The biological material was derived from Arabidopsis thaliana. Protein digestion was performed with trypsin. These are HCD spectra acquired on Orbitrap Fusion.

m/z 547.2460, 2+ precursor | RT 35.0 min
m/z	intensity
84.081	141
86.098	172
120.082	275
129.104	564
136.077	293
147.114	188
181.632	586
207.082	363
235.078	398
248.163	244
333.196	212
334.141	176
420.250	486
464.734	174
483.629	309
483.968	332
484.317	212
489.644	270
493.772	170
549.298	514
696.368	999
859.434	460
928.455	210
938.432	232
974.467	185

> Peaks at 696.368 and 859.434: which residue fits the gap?
The peaks are 163.066 apart, matching tyrosine (Y) with residue mass 163.063.

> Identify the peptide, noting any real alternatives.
{"M[+15.9949]SYFETATK": 0.99}

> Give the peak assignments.
84.081 is imm. K-17; 120.082 is imm. F; 129.104 is y1-18; 136.077 is imm. Y; 147.114 is y1; 207.082 is a2; 235.078 is b2; 248.163 is y2; 420.250 is y4; 464.734 is y8-18^2; 549.298 is y5; 696.368 is y6; 859.434 is y7; 928.455 is y8-18

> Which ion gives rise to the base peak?
The peak at m/z 696.368 comes from y6, that is, the last 6 residues (FETATK), charge 1+.

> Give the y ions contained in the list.
y1, y2, y4, y5, y6 and y7.

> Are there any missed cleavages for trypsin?
Missed cleavages: none.

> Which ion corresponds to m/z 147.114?
You are looking at y1 at m/z 147.114, which corresponds to the last residue (K), charge 1+.